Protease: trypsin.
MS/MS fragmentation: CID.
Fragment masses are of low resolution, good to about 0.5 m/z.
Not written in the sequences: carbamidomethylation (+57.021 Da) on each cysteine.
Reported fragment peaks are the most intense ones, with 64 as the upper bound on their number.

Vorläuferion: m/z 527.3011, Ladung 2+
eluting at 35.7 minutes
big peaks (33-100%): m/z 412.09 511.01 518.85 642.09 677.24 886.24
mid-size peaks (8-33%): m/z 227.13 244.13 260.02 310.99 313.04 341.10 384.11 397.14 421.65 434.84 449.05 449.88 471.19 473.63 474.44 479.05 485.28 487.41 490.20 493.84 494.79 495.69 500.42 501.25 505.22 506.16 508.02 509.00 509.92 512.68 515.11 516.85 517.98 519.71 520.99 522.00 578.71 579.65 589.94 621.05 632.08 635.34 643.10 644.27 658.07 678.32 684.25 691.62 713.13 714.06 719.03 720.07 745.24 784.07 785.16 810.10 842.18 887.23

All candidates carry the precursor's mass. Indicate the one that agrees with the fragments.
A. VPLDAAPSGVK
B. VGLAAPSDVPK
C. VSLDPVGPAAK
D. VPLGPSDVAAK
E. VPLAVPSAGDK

Answer: B

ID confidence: confident
Peak assignments: y(2) = 244.13; a(4) = 313.04; b(4) = 341.10; b(5) = 412.09; b(6) = 509.00; prec-H2O^2 = 517.98; y(6) = 642.09; y(6) isotope = 643.10; y(7) = 713.13; y(7) isotope = 714.06; y(8) = 784.07; y(8) isotope = 785.16; b(9) = 810.10